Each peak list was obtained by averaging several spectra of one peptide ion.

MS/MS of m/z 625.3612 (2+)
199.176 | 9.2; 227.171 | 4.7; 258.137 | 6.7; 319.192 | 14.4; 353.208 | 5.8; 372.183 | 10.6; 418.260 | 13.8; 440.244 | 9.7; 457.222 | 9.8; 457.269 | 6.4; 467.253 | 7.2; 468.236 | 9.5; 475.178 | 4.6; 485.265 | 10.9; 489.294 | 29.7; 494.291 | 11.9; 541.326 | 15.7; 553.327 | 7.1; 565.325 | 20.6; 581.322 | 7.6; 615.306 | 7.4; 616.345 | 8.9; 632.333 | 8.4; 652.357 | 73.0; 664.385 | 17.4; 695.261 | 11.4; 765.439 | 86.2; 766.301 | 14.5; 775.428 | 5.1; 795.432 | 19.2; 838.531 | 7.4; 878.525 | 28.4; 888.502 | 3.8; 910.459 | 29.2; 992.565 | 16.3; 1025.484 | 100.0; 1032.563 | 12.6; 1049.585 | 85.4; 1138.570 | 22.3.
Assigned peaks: 319.19 y3; 418.26 y4; 489.29 y5; 652.36 y6; 765.44 y7; 878.53 y8; 992.57 y9; 1049.59 y10; 372.18 b4; 485.27 b5; 1032.56 y10-NH3; 467.25 b5-H2O; 468.24 b5-NH3; 581.32 b6-NH3; 457.27 a5; 616.35 prec-H2O++; 199.18 internal LL-CO; 227.17 internal LL
Top hit: SIGNLLYAVATK
Probability: 0.99
Also possible: none
Modified residues: none; Matched intensity: 56%

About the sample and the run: Organism: Zea mays. Fragmentation by CID.